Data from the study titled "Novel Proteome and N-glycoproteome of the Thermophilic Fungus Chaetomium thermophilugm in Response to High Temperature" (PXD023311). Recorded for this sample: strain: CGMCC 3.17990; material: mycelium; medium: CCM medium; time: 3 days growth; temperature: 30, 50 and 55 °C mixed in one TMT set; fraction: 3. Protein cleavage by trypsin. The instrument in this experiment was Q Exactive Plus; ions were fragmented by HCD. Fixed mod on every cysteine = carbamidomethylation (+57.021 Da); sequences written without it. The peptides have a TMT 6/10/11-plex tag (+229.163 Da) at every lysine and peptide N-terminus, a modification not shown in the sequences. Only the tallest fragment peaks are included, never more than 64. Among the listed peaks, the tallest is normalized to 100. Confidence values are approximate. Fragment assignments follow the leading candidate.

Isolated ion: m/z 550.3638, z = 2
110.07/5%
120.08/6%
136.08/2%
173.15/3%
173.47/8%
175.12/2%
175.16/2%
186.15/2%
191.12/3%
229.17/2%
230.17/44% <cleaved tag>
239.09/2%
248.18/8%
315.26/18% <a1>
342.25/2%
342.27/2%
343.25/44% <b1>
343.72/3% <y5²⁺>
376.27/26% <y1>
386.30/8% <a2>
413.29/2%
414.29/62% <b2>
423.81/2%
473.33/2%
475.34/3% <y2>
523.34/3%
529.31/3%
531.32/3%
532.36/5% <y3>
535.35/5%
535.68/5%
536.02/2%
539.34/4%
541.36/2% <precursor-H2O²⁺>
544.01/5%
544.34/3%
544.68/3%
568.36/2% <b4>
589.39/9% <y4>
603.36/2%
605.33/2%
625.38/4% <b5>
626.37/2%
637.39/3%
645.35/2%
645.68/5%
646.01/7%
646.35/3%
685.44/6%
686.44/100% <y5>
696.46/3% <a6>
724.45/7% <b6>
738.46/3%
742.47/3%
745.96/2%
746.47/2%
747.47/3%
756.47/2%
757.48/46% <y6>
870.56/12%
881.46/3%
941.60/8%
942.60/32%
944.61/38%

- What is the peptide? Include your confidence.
  LAPGGVK
Confidence: confident
Lower-ranked matches: none

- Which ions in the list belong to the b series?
  b1, b2, b4, b5 and b6.

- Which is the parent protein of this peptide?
  Metalloendopeptidase-like protein (CTHT_0036690, G0S7K9, Chaetomium thermophilum), residues 318 to 324.

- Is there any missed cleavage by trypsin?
  It has none.